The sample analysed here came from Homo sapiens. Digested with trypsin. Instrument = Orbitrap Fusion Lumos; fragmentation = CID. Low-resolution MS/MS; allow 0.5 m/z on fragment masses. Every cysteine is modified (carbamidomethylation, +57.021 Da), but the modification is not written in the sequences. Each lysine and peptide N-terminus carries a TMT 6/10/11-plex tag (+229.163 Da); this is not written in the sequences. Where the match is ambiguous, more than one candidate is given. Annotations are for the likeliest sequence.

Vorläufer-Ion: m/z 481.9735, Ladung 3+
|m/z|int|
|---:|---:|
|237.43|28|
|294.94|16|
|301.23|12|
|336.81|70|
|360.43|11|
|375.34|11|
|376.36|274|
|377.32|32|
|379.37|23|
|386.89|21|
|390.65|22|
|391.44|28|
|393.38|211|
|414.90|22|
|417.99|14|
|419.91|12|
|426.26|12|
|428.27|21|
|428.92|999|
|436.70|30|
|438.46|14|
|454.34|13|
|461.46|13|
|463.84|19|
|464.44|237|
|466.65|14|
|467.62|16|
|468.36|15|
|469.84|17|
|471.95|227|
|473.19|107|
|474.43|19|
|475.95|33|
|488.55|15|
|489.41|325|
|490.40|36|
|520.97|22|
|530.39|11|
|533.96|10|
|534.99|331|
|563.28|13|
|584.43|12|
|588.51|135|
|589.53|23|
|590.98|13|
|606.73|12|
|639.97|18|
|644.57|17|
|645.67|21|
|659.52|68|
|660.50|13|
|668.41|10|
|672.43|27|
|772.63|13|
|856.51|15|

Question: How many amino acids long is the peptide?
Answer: It has 9 residues.

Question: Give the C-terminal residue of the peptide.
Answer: K (lysine).

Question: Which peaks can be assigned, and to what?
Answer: 376.36 -> y1 +K, 489.41 -> y2 +L, 588.51 -> y3 +V, 659.52 -> y4 +A, 386.89 -> y5^2 +L, 672.43 -> b4, 336.81 -> b4^2, 428.92 -> b6^2 +LA, 534.99 -> b8^2 +VL, 393.38 -> b1 or b5^2, 377.32 -> y1+i, 490.40 -> y2+i, 589.53 -> y3+i, 660.50 -> y4+i

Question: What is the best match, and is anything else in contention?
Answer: YHAALAVLK [99%]

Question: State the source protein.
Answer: Peroxisomal membrane protein 4 (PXMP4, Q9Y6I8), residues 23 to 31.

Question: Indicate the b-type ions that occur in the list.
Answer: b4, b6 and b8.

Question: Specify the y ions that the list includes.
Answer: y1, y2, y3, y4 and y5.

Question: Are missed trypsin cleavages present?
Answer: No site was missed.